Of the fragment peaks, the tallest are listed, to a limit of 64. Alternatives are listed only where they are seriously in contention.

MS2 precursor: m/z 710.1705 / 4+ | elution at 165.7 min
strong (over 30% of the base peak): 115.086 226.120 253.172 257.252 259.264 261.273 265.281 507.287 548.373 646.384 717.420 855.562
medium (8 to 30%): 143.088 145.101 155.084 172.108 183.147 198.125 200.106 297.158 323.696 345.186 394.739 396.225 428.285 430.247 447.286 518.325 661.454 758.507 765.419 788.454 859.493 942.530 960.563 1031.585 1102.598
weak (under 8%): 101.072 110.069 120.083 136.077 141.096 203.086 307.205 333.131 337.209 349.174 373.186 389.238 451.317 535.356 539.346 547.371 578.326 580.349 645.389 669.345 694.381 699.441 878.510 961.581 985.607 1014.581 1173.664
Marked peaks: y1 451.317, y2 548.373, y3 661.454, y4 758.507, y5 855.562, y5++ 428.285, b2 447.286, b3 518.325, b4 646.384, b5 717.420, b6 788.454, b7 859.493, b9 1031.585, b10 1102.598, b11 1173.664, b8-H2O 942.530, internal GIPQ 396.225, Imm-Q 101.072
Best match: [TMTpro]-AAAQAAATAAAMGIPQAVLPPLPK[TMTpro]
P(correct): 0.99
Competing matches: n/a
Modifications: a TMTpro tag on the N-terminus and a TMTpro tag on K24 | Molecular formula: C116[13C]14H219N29[15N]4O34S | Calculated monoisotopic mass: 2836.6494 Da | Precursor mass error: +1.2 ppm | Explained intensity: 35% | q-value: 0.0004 | Protein match: Muscleblind-like protein 1 isoform X3 (Mbnl1, A0A9J7F0V1) | Precursor neutral mass: 2836.653 Da | Termini: one end was not made by the enzyme | Residues whose order the peaks leave open: A1-A2, T8-A9, M12-L19

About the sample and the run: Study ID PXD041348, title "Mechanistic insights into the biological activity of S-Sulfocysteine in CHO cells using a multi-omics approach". The material is from Cricetulus griseus. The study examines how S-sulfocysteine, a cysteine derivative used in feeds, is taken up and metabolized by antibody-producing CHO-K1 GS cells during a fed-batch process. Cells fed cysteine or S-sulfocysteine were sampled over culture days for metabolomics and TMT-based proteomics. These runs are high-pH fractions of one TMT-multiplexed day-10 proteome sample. Conditions of this sample: run type: fraction series; strain: CHO-K1 GS; material: cells; extract: tryptic peptides, high pH reversed-phase fraction; fraction: fraction 4. Protein digestion was performed with trypsin. For these measurements the instrument was timsTOF Pro.